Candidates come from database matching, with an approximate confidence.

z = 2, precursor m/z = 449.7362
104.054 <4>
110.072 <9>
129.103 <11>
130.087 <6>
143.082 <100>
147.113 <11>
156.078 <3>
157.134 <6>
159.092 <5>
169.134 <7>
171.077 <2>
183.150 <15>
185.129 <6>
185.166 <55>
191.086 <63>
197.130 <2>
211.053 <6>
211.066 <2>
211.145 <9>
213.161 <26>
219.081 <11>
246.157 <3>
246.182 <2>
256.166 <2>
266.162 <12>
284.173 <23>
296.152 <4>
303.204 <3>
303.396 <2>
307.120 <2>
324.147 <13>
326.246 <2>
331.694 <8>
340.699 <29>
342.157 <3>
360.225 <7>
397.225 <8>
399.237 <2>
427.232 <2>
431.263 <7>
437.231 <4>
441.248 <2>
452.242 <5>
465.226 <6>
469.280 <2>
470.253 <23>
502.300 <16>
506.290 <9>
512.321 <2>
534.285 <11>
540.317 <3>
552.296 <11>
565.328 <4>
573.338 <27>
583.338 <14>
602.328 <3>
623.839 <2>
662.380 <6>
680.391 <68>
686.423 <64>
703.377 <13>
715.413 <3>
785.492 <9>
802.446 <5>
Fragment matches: 104.054 [immonium M]; 110.072 [immonium H]; 129.103 [y1-H2O]; 130.087 [y1-NH3]; 147.113 [y1]; 159.092 [immonium W]; 191.086 [a2]; 219.081 [b2]; 266.162 [y2-H2O]; 284.173 [y2]; 340.699 [y5^2]; 397.225 [int PLW]; 437.231 [int LWH]; 452.242 [y3-H2O]; 470.253 [y3]; 534.285 [int PLWH]; 565.328 [y4-H2O]; 583.338 [y4]; 680.391 [y5]
Peptide candidates:
1. SMPLWHK, 0.99
Mods: none | Formula: C42H63N11O9S | Calculated mass: 897.4531 Da | Mass error: +5.3 ppm
Another precursor seems to contribute: IVLAAAGGVK, 2+, precursor 449.79. Ions: 213.161 [b2]; 246.182 [y2]; 303.204 [y3]; 326.246 [b3]; 360.225 [y4]; 431.263 [y5]; 502.300 [y6]; 573.338 [y7]; 686.423 [y8]; 785.492 [y9]

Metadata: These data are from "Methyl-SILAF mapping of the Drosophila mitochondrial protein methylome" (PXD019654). The sample was obtained from Drosophila melanogaster. Proteins were proteolysed with trypsin. Acquired with HCD fragmentation.